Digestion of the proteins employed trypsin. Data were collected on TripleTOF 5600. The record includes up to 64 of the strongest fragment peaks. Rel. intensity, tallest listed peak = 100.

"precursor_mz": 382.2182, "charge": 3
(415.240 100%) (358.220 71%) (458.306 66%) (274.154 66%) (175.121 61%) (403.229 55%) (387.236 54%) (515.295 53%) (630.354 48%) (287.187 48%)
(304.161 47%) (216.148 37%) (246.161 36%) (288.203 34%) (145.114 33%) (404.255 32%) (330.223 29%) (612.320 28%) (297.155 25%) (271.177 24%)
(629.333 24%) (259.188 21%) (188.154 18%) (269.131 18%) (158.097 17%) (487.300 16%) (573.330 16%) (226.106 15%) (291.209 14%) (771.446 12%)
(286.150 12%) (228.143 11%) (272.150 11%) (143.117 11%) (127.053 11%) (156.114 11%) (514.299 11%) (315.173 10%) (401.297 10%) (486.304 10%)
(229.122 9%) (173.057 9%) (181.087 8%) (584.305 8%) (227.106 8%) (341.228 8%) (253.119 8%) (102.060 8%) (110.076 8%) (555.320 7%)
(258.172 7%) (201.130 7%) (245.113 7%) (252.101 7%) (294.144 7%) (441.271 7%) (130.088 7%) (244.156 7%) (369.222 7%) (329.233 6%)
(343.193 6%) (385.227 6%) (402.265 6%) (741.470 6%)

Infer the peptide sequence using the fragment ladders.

Precursor at m/z 382.2182 and 3+, hence neutral mass 1143.633 Da.

The y series is read from the C-terminus and starts from water plus a proton (19.018):
y1 175.121: +156.103 = R
y2 304.161: +129.040 = E
y3 403.229: +99.068 = V
y5 630.354: +227.125 = possibly A + R, or L/I + N, or Q + V
From the last y ion to the whole peptide (MH+): 514.29 = residues not identified by this step

Reading the b ions from the N-terminus, with a proton (1.007) as the start:
b1 274.154: +273.147 = E with the terminal +144.10
b2 387.236: +113.082 = L/I
b3 515.295: +128.059 = Q
b4 629.333: +114.038 = N

Given the precursor mass, the b ion at 629.333 and the y ion at 403.229 break bonds that are 113.09 apart: L/I

The spectrum is assigned to (itraq4)-ELQNLVER, calculated mass 1143.637 Da. Caveat: nothing in these steps tells L from I.

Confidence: 0.99
Fragment annotation: y1 175.121, y2 304.161, y3 403.229, y5 630.354, b1 274.154, b2 387.236, b3 515.295, b4 629.333, y2-H2O 286.150, b2-H2O 369.222, b4-NH3 612.320, a1 246.161, a3 487.300